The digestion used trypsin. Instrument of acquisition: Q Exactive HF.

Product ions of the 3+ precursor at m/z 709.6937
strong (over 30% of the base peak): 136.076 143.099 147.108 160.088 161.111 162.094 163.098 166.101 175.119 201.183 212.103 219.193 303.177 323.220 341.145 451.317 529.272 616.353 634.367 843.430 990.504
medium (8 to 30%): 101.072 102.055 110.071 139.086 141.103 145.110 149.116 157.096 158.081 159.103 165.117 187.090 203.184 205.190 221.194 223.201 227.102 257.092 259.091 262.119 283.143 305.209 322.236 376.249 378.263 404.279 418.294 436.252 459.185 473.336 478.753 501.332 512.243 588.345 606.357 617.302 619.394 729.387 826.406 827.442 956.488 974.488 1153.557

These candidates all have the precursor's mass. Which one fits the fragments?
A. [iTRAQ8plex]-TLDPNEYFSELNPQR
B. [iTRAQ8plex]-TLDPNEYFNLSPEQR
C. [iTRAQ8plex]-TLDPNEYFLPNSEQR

Select B ([iTRAQ8plex]-TLDPNEYFNLSPEQR). Per candidate, the matched b and y ions number 6 for A, 8 for B and 6 for C.

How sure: 98%
Assigned peaks: 101.07 (immonium Q) | 102.06 (immonium E) | 136.08 (immonium Y) | 175.12 (y1) | 303.18 (y2) | 341.15 (int. PNE) | 378.26 (a1) | 501.33 (b2-H2O) | 512.24 (y4-NH3) | 529.27 (y4) | 616.35 (b3-H2O) | 634.37 (b3) | 729.39 (y6) | 826.41 (y7-NH3) | 843.43 (y7) | 956.49 (b6-H2O) | 990.50 (y8) | 1153.56 (y9)